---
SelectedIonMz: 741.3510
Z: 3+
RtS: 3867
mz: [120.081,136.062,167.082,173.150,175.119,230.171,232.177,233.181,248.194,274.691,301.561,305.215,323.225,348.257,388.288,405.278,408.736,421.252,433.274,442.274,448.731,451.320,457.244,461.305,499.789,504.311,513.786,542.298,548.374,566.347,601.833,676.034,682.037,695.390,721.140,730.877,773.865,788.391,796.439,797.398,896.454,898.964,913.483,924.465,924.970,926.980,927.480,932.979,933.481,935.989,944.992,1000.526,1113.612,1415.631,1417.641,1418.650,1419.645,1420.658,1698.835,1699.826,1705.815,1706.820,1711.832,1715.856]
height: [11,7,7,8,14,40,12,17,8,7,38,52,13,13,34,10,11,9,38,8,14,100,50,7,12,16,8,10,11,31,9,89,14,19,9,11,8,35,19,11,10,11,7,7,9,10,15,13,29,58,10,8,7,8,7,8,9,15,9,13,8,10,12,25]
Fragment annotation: 120.081 imm(F), 305.215 tag ion, 405.278 a1, 433.274 b1, 451.320 y1, 504.311 b2, 566.347 y2, 695.390 y3, 796.439 y4, 1000.526 y6, 1113.612 y7
Peptide: (tmtpro)-QAS(ph)S(ph)RDLGFTEDK(tmtpro)
P(correct): 99%
Competing matches: n/a
PTMs: a TMTpro tag on the N-terminus, phosphorylation on S3, phosphorylation on S4 and a TMTpro tag on K13
Formula: C76[13C]14H148N20[15N]4O36P2
Error: -0.1 ppm
Bonds covered: 8 of 12
Order not shown by the fragments: S3-D6, G8-F9

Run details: Sample from Mus musculus. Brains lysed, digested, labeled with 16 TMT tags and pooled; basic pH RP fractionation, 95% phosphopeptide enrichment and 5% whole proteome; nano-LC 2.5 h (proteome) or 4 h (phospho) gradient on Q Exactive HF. Conditions of this sample: material: brain. Digestion of the proteins employed trypsin. Tandem mass spectra were obtained on Q Exactive HF by means of HCD fragmentation.